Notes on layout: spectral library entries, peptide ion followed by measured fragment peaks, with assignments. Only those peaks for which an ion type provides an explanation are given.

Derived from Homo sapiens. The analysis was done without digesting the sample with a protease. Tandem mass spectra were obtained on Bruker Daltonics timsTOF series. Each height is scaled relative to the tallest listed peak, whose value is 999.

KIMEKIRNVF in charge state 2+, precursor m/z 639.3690
x:535.296 | relInt:10 | annotation:y4
x:548.320 | relInt:11 | annotation:b9-NH3²⁺
x:630.367 | relInt:32 | annotation:b5
x:648.378 | relInt:46 | annotation:y5
x:743.443 | relInt:13 | annotation:b6
x:776.462 | relInt:53 | annotation:y6
x:905.516 | relInt:76 | annotation:y7
x:1018.537 | relInt:10 | annotation:y8-H2O
x:1019.530 | relInt:27 | annotation:y8-NH3
x:1036.550 | relInt:248 | annotation:y8
x:1084.656 | relInt:28 | annotation:a9
x:1112.654 | relInt:78 | annotation:b9
x:1149.633 | relInt:80 | annotation:y9
x:1277.730 | relInt:999 | annotation:precursor
Estimated probability: 0.99

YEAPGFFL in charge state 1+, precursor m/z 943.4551
x:449.216 | relInt:302 | annotation:internal-PGFF
x:580.306 | relInt:999 | annotation:y5
x:651.339 | relInt:298 | annotation:y6
x:665.286 | relInt:219 | annotation:b6
x:784.366 | relInt:115 | annotation:a7
x:812.360 | relInt:221 | annotation:b7
x:813.376 | relInt:69 | annotation:b7+i
x:925.480 | relInt:122 | annotation:precursor-H2O
Estimated probability: 0.99